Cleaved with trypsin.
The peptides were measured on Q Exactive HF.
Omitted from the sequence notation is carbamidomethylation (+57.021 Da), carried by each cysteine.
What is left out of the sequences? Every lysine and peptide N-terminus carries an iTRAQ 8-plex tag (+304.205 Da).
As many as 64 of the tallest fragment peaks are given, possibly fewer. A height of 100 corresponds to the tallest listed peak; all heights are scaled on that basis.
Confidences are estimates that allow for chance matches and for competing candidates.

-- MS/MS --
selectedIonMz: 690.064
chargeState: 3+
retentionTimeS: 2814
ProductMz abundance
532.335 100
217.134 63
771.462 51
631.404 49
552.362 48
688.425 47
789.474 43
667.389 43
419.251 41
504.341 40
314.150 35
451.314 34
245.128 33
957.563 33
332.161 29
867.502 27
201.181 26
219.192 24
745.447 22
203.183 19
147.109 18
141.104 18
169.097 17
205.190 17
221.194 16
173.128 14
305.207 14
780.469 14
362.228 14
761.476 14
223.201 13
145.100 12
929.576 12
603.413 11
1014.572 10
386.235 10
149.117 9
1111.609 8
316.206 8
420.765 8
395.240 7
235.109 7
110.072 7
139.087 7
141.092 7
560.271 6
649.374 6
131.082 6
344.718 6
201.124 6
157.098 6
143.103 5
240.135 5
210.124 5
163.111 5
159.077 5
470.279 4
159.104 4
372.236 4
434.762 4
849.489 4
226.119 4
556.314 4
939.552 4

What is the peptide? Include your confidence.
GGLVGTPAPFSIDTK 99%

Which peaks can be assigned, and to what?
y1 451.31; y2 552.36; y3 667.39; y4 780.47; y5 867.50; y6 1014.57; y7 1111.61; y7++ 556.31; b1 362.23; b2 419.25; b3 532.34; b4 631.40; b5 688.43; b6 789.47; b8 957.56; y3-H2O 649.37; y5-H2O 849.49; b6-H2O 771.46; b8-H2O 939.55; a3 504.34; a6 761.48; internal-VG 157.10; internal-PA 169.10; internal-SI-CO 173.13; internal-SI 201.12; internal-PF-CO 217.13; internal-PF 245.13; internal-PFSID 560.27

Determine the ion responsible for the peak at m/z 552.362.
The peak at m/z 552.362 is y2: the last 2 residues (TK), charge 1+.